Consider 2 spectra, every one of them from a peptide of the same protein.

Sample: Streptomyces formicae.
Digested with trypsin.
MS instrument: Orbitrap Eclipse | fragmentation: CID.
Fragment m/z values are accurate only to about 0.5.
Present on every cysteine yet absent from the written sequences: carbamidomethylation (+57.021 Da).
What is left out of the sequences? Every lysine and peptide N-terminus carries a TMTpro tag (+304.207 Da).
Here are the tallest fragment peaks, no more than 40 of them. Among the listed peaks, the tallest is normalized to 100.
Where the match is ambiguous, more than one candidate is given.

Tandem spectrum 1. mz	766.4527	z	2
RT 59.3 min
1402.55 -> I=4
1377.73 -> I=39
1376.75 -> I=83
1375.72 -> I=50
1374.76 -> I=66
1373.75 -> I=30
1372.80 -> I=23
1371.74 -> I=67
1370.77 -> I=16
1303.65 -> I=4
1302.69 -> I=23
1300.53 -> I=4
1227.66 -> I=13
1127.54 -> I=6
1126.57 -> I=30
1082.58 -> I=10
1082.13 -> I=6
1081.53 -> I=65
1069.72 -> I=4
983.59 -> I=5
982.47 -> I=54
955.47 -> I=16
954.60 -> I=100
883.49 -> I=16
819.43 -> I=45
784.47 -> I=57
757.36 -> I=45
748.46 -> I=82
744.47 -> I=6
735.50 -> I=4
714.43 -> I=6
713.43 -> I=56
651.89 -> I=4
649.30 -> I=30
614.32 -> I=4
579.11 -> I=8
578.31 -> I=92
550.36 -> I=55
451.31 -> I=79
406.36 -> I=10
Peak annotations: 451.31 -> y1 +K | 550.36 -> y2 +V | 713.43 -> y3 +Y | 784.47 -> y4 +A | 883.49 -> y5 +V | 954.60 -> y6 +A | 1069.72 -> y7 +D | 1126.57 -> y8 +G | 406.36 -> b1 +T | 578.31 -> b3 +GD | 649.30 -> b4 +A | 748.46 -> b5 +V | 819.43 -> b6 +A | 982.47 -> b7 +Y | 1081.53 -> b8 +V | 757.36 -> prec-H2O²⁺ | 579.11 -> b3 13C | 714.43 -> y3 13C | 955.47 -> y6 13C | 983.59 -> b7 13C | 1127.54 -> y8 13C
Top hit: TGDAVAYVK
How sure: confident, 99%
Other possibilities: none

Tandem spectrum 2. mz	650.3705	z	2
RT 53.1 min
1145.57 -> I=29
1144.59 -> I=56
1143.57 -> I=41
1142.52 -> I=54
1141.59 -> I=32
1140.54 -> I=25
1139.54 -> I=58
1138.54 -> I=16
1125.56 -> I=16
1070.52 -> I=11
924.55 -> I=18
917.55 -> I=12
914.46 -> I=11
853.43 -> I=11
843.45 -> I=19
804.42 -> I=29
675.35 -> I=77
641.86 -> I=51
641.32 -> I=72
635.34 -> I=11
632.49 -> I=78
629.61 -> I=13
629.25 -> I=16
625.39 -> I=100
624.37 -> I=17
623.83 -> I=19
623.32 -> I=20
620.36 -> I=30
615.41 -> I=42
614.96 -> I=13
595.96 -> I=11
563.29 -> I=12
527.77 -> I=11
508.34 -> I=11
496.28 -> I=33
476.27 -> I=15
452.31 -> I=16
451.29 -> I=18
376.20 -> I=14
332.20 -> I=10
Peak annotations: 496.28 -> y4 | 625.39 -> y5 +E | 853.43 -> y7 +LD | 924.55 -> y8 +A | 376.20 -> b1 +A | 675.35 -> b4 +ALD | 804.42 -> b5 +E | 917.55 -> b6 +L | 527.77 -> b7²⁺ +H | 1125.56 -> b8 +A | 563.29 -> b8²⁺ | 641.32 -> prec-H2O²⁺
Top hit: AALDELHAR
How sure: confident, 99%
Other possibilities: none

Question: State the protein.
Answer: Putative citrate synthase 2 (KY5_3574, A0A291QAD6).

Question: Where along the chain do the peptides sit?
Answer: TGDAVAYVK (223-231), AALDELHAR (279-287).

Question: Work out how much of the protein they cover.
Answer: 5% coverage, from 18 of 366 residues.